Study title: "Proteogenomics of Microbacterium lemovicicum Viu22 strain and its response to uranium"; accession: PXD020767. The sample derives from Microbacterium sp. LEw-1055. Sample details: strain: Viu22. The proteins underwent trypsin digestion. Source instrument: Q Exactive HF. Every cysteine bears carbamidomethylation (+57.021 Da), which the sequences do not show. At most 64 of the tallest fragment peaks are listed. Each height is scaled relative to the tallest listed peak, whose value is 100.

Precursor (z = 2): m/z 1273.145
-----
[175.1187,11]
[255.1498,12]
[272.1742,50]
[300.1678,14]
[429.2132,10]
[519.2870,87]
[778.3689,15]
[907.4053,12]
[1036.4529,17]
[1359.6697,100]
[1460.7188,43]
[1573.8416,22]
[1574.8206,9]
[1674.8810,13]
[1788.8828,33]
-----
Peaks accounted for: 175.1187 y1 +R, 519.2870 y5, 778.3689 y8 +SGD, 907.4053 y9 +E, 1036.4529 y10 +E, 1359.6697 y13 +PLI, 1460.7188 y14 +T, 1788.8828 y17 +NTL, 300.1678 b2 +WL, 429.2132 b3 +E, 272.1742 a2
Best candidate: WLETAGVNTLTPLIEESGDGTVSR, probability 90%
Chemical formula: C110H177N29O40
Bonds covered: 10 of 23
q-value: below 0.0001
Residues whose order the peaks leave open: W1-L2, T4-V7, N8-L10, P12-I14, S17-D19, G20-S23